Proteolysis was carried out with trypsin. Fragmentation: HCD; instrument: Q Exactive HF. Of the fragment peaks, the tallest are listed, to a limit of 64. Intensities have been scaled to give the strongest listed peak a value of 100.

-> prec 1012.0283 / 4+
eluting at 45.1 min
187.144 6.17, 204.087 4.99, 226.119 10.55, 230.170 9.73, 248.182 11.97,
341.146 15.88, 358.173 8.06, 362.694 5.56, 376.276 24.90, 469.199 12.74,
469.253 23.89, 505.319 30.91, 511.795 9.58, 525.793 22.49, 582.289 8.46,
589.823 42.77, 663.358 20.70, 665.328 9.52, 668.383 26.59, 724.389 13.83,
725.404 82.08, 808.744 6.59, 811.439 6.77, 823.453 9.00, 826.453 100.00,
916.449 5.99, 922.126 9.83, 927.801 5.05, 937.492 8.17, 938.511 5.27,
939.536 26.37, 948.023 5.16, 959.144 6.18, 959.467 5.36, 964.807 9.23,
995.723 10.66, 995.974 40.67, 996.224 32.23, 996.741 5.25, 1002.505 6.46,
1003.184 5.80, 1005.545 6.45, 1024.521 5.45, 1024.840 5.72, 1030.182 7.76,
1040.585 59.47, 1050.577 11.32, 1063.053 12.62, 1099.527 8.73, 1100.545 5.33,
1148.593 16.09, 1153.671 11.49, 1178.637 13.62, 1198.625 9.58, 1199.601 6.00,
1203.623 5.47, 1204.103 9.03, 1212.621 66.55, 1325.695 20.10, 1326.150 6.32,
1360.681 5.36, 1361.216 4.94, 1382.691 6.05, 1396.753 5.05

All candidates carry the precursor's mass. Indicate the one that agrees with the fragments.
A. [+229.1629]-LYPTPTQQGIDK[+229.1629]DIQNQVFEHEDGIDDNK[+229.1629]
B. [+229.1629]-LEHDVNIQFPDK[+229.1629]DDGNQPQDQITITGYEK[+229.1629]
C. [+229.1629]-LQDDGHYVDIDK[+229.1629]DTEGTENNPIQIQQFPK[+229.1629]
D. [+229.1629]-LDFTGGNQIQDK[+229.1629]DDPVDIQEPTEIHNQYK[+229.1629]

B
Count the b and y ions that match: 1 for A, 32 for B, 1 for C and 1 for D.

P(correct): 0.99
Fragment assignments:
m/z 226.119: internal QP
m/z 230.170: tag ion
m/z 341.146: internal PQD
m/z 362.694: b4++
m/z 376.276: y1
m/z 469.253: b6++
m/z 505.319: y2
m/z 511.795: y7-H2O++
m/z 525.793: b7++
m/z 582.289: internal PQDQI
m/z 589.823: b8++
m/z 663.358: b9++
m/z 668.383: y3
m/z 724.389: b4
m/z 725.404: y4
m/z 808.744: b17+++
m/z 811.439: y12++
m/z 823.453: b5
m/z 826.453: y5
m/z 922.126: b20+++
m/z 937.492: b6
m/z 939.536: y6
m/z 948.023: b12++
m/z 964.807: b21+++
m/z 1002.505: b22+++
m/z 1005.545: b13++
m/z 1040.585: y7
m/z 1050.577: b7
m/z 1063.053: b14++
m/z 1148.593: b16++
m/z 1153.671: y8
m/z 1178.637: b8
m/z 1203.623: b17-H2O++
m/z 1204.103: b17-NH3++
m/z 1212.621: b17++
m/z 1325.695: b9
m/z 1360.681: y20++
m/z 1382.691: b20++
m/z 1396.753: y10